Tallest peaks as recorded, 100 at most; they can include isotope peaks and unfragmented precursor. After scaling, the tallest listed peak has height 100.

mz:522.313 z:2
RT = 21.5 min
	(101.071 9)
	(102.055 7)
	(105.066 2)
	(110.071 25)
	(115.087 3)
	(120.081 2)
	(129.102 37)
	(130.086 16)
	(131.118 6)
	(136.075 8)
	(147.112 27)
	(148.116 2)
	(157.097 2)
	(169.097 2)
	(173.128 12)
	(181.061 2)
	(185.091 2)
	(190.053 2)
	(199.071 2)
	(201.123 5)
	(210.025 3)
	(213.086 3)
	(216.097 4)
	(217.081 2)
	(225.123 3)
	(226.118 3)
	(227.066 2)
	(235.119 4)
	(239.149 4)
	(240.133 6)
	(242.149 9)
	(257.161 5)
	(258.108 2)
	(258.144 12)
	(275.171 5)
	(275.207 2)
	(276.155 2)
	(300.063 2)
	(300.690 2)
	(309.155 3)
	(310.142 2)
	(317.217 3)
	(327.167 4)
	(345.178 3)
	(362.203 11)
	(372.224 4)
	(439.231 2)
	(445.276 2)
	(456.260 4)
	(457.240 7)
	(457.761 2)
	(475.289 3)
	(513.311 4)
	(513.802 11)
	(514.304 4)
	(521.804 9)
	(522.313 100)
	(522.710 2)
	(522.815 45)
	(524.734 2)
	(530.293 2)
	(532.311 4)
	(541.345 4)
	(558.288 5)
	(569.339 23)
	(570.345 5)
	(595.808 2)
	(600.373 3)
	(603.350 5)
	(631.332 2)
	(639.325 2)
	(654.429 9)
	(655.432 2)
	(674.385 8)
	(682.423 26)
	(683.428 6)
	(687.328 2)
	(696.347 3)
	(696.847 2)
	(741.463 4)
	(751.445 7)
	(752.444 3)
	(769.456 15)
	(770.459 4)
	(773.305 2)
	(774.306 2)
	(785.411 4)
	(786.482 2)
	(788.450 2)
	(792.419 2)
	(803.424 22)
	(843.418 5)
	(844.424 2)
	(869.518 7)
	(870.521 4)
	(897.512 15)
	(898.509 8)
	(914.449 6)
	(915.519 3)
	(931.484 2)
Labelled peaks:
147.112	y1
275.171	y2
362.203	y3
475.289	y4
788.450	y7
456.260	b4
569.339	b5
682.423	b6
769.456	b7
897.512	b8
129.102	y1-18
130.086	y1-17
257.161	y2-18
258.144	y2-17
345.178	y3-17
239.149	b2-17
439.231	b4-17
751.445	b7-18
541.345	a5
654.429	a6
741.463	a7
869.518	a8
513.311	precursor-18^2
513.802	precursor-17^2
522.313	precursor^2
101.071	Imm-Q
102.055	Imm-E
148.116	y1 isotope
514.304	precursor-17^2 isotope
522.815	precursor^2 isotope
570.345	b5 isotope
655.432	a6 isotope
683.428	b6 isotope
752.444	b7-18 isotope
770.459	b7 isotope
870.521	a8 isotope
898.509	b8 isotope
Best hit: VREAIISQK 99%
Mods: none; Chemical formula: C45H82N14O14; Matched intensity: 64%; Cleavages seen: 6 of 8; From protein: cGMP-dependent 3',5'-cyclic phosphodiesterase (PDE2A, O00408); Species: Homo sapiens; Measured neutral mass: 1042.611 Da; Order not shown by the fragments: V1-R2, E3-A4

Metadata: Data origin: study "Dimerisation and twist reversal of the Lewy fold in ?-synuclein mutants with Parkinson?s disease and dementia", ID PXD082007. Species sampled: Homo sapiens. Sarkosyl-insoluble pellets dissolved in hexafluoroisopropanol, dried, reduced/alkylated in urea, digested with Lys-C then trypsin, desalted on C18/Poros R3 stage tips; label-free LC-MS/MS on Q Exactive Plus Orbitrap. Sample details: material: brain; extract: sarkosyl-insoluble fraction; clinical group: Parkinson's disease; method: label-free LC-MS/MS, Q Exactive Plus. Peptides were generated by digestion with trypsin. Fragmentation used: HCD.